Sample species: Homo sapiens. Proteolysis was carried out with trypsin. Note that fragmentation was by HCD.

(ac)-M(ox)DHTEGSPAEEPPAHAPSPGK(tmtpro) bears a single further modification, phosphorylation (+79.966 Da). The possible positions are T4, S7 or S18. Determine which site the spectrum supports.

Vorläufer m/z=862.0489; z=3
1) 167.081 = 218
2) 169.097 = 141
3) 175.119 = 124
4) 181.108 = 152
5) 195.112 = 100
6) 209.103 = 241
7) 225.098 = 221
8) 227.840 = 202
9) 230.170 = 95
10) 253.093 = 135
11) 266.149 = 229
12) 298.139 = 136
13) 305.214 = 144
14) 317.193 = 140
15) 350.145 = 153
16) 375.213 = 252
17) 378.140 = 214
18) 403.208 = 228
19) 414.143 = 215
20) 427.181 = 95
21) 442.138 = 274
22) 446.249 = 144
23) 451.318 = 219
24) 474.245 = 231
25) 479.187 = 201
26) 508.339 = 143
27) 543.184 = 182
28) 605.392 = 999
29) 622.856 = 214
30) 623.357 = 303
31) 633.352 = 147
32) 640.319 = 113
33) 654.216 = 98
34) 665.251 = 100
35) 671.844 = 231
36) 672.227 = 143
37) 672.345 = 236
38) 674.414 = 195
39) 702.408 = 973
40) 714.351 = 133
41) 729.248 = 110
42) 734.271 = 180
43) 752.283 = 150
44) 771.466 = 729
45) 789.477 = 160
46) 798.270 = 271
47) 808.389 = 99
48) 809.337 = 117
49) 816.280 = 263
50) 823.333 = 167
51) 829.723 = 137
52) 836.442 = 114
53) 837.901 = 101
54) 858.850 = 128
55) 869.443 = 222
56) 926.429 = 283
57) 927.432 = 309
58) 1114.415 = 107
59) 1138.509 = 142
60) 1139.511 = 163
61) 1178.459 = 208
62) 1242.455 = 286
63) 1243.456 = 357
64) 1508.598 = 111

The observation of y10²⁺ at 671.844, b7 at 816.280 and b11 at 1242.455 is consistent with S18 and inconsistent with S7. The modification must be on S18, not on T4, to fit y10²⁺ at 671.844, b7 at 816.280 and b11 at 1242.455. The modified site is S18, giving (ac)-M(ox)DHTEGSPAEEPPAHAPS(ph)PGK(tmtpro).

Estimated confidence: 0.98
Identified fragments: 266.149 [int PPA]; 298.139 [int PAE]; 305.214 [whole tag]; 378.140 [b3-CH4SO]; 403.208 [int PPAH]; 414.143 [a3]; 427.181 [int PAEE]; 442.138 [b3]; 451.318 [y1]; 474.245 [int PPAHA]; 479.187 [b4-CH4SO]; 508.339 [y2]; 543.184 [b4]; 605.392 [y3]; 622.856 [y10-H3PO4²⁺]; 623.357 [y10-H3PO4²⁺ 13C]; 654.216 [b5-H2O]; 665.251 [b6-CH4SO]; 671.844 [y10²⁺]; 672.227 [b5]; 672.345 [y10²⁺ 13C]; 674.414 [y4-H3PO4]; 729.248 [b6]; 752.283 [b7-CH4SO]; 771.466 [y5-H3PO4]; 798.270 [b7-H2O]; 816.280 [b7]; 869.443 [y5]; 1178.459 [b11-CH4SO]; 1242.455 [b11]; 1243.456 [b11 13C]